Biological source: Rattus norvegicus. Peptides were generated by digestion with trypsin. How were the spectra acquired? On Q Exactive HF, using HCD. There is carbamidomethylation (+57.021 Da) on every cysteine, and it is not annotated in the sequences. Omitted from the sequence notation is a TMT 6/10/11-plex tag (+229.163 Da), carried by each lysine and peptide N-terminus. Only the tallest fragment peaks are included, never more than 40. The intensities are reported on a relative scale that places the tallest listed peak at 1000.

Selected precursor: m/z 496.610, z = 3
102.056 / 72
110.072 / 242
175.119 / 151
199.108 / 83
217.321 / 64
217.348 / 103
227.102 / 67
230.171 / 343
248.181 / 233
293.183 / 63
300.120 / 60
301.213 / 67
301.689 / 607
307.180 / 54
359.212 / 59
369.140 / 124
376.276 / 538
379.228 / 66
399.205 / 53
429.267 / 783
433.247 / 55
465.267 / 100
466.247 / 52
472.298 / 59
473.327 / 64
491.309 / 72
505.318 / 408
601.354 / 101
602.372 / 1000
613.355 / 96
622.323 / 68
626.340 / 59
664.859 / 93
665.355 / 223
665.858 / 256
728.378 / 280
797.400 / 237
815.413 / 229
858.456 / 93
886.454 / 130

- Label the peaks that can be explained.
  * 376.28 = y1
* 505.32 = y2
* 602.37 = y3
* 301.69 = y3 2+
* 429.27 = b2
* 613.36 = b4
* 728.38 = b5
* 815.41 = b6
* 886.45 = b7
* 797.40 = b6-H2O
* 858.46 = a7
* 199.11 = int. PE-CO
* 227.10 = int. PE
* 300.12 = int. PSD
* 102.06 = imm. E
* 230.17 = whole tag

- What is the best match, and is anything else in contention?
  AQPSDSAPEK (0.99)

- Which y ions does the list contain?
  y1, y2 and y3.

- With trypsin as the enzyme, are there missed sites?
  No missed sites.

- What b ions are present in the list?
  b2, b4, b5, b6 and b7.